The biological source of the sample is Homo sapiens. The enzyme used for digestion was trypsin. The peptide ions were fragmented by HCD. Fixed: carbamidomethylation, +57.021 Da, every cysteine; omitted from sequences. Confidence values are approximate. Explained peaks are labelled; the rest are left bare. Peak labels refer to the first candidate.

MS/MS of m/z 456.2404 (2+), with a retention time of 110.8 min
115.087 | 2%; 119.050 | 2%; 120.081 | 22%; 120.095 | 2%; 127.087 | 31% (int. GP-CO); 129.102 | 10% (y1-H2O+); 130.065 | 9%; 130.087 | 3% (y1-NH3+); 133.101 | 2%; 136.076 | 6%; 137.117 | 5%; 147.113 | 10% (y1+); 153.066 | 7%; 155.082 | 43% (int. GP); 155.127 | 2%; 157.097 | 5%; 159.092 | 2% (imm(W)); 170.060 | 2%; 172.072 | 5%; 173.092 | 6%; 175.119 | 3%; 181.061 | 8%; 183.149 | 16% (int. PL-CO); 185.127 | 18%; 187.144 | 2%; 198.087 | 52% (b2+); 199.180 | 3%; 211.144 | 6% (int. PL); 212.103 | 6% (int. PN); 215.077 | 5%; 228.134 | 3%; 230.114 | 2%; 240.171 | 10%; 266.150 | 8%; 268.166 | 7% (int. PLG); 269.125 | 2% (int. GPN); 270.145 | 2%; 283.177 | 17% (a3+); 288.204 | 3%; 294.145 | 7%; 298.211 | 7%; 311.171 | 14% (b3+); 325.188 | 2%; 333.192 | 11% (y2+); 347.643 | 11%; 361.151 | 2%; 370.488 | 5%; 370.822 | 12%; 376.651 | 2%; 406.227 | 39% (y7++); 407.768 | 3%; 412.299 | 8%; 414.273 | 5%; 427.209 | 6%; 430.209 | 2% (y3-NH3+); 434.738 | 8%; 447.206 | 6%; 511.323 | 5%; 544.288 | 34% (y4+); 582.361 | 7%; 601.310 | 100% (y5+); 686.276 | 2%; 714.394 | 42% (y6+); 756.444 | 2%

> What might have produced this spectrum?
1) [Carbamyl]-GPLGPNWK: secure

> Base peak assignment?
m/z 601.310 = y5+; the last 5 residues (GPNWK), charge 1+.

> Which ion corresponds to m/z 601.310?
The annotation at m/z 601.310 is y5+, which stands for the last 5 residues (GPNWK), charge 1+.